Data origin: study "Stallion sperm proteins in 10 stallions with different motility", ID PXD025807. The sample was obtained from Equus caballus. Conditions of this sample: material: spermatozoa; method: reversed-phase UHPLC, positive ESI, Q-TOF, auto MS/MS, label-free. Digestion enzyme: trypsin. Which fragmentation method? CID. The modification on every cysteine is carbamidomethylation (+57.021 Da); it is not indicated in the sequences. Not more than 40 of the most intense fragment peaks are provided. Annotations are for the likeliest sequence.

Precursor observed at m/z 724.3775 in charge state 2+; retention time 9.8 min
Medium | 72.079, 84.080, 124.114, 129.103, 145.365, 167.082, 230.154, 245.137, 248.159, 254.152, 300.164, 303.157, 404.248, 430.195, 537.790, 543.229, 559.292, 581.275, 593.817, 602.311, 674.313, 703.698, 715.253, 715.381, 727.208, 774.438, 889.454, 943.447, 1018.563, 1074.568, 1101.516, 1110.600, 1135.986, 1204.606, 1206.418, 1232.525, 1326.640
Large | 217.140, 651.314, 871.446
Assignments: y2+ (248.159), y4+ (404.248), y8+ (774.438), y9+ (889.454), y11+ (1074.568), y11++ (537.790), y12++ (602.311), b5+ (559.292), b6+ (674.313), b9+ (943.447), b11+ (1101.516), b13++ (651.314), y1-H2O+ (129.103), y9-H2O+ (871.446), imm V (72.079), imm K-NH3 (84.080)
Best hit: LMEGKDPATTGVTK - 99%
Modifications: none; Molecular formula: C61H106N16O22S; Calculated mass: 1446.7388 Da; Precursor error: +1.1 ppm; Backbone bonds with an ion: 9 of 13; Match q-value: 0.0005; Protein match: Tubulin polymerization promoting protein family member 2 (TPPP2, A0A9L0TT02); Protein positions: 97-110; Protein's organism: Equus caballus; Neutral mass: 1446.740 Da; Stretches of unproven order: L1-M2, G4-K5, P7-T9